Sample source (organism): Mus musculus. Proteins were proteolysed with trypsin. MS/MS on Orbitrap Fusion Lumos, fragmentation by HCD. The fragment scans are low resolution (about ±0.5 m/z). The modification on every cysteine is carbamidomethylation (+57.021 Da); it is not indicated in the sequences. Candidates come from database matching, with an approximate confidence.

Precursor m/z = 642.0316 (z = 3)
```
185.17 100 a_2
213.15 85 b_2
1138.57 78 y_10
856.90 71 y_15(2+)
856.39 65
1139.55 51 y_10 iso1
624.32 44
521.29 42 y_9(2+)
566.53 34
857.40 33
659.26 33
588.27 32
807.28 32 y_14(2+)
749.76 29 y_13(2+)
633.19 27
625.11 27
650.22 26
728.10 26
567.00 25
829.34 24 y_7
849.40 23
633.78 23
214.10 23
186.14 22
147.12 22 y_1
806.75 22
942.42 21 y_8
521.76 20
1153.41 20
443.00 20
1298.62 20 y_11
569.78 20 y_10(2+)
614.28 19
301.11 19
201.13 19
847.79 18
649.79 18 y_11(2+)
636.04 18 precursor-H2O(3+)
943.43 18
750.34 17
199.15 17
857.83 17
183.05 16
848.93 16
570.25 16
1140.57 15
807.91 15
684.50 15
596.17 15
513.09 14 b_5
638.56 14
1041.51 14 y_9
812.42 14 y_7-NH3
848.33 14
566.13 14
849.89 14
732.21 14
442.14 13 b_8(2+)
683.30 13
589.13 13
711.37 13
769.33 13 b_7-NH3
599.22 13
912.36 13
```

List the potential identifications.
LVVNSLCPVIFGHELVK (confidence 0.99)

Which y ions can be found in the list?
y1, y7, y8, y9, y10, y11, y13, y14 and y15.

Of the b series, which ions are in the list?
b2, b5 and b8.